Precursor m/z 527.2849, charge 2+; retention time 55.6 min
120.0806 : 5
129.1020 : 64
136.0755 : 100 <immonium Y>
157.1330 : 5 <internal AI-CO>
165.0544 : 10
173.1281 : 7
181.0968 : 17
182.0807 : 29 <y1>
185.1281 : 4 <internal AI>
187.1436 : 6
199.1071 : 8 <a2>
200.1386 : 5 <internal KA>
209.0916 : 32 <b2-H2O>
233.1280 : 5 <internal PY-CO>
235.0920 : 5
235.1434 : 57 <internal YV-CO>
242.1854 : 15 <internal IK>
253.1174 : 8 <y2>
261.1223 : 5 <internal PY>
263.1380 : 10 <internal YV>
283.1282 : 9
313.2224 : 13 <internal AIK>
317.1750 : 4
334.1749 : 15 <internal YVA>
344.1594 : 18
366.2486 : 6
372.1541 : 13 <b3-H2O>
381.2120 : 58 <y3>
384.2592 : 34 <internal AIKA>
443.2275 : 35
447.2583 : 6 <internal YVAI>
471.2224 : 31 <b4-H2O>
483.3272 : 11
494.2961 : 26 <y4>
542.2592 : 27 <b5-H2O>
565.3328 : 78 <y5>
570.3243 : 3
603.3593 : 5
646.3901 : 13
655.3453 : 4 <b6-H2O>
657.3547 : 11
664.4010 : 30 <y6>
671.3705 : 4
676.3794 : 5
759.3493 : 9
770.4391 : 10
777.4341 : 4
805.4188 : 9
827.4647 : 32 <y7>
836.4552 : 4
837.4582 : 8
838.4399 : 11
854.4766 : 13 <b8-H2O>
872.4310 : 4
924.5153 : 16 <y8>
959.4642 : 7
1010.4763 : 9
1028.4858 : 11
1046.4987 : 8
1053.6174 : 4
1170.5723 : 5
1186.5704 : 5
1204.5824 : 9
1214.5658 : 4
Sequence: EPYVAIKAY [almost certain]
PTMs: none | Mass error: +0.9 ppm | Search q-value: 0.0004 | Neutral mass: 1052.555 Da | Order taken from the database: none

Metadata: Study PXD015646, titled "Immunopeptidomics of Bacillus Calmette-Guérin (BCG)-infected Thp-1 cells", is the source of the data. Sample details: organism: Homo sapiens infected with Mycobacterium bovis BCG; strain: THP-1; material: macrophage-like cells (PMA-differentiated); treatment: infection with BCG-GFP; extract: HLA class I-bound peptides (W6/32 immunoprecipitation); fraction: pooled odd HPLC fractions. Peptides analyzed as is, no protease digest. The mass spectrometer used for acquisition was Orbitrap Fusion Lumos.